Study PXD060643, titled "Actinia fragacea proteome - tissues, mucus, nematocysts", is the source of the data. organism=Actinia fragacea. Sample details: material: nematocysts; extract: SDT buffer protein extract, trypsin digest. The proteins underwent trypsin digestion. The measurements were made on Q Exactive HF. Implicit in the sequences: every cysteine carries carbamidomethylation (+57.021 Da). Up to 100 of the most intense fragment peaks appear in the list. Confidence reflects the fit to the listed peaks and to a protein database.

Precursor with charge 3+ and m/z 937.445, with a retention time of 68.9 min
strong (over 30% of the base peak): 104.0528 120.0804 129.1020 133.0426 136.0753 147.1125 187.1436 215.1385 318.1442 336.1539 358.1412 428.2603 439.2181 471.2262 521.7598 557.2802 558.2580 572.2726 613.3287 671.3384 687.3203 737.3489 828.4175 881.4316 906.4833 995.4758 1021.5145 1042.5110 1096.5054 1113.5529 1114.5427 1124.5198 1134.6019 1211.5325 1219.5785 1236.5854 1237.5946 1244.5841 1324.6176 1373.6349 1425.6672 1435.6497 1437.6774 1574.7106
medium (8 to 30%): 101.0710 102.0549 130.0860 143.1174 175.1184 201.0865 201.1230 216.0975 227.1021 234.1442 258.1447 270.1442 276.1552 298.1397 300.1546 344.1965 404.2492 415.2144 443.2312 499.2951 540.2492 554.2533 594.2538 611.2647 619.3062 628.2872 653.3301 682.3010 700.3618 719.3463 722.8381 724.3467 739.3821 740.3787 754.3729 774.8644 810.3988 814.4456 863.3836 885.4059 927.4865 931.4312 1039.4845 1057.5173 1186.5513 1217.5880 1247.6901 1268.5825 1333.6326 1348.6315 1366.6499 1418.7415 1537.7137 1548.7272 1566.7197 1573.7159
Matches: {"VRDLESQVDAMEAELEN[+0.9840]AKLEYEK": "leaning"}
Neutral mass: 2809.313 Da
Peak annotations:
101.07  Imm-Q
102.05  Imm-E
104.05  Imm-M
120.08  b(2)-NH3^2+
129.10  y(1)-H2O
130.09  y(1)-NH3
136.08  Imm-Y
147.11  y(1)
258.14  y(2)-H2O
276.16  y(2)
439.22  y(3)
521.76  b(9)^2+
557.28  b(10)^2+
613.33  b(5)
687.32  b(12)^2+
700.36  b(6)
722.84  b(13)^2+
774.86  y(13)-H2O^2+
810.40  b(7)-H2O
828.42  b(7)
927.49  b(8)
1042.51  b(9)
1113.55  b(10)
1186.55  b(21)^2+
1244.58  b(11)
1373.63  b(12)
1548.73  y(13)-H2O
1573.72  b(14)
1574.71  b(14) isotope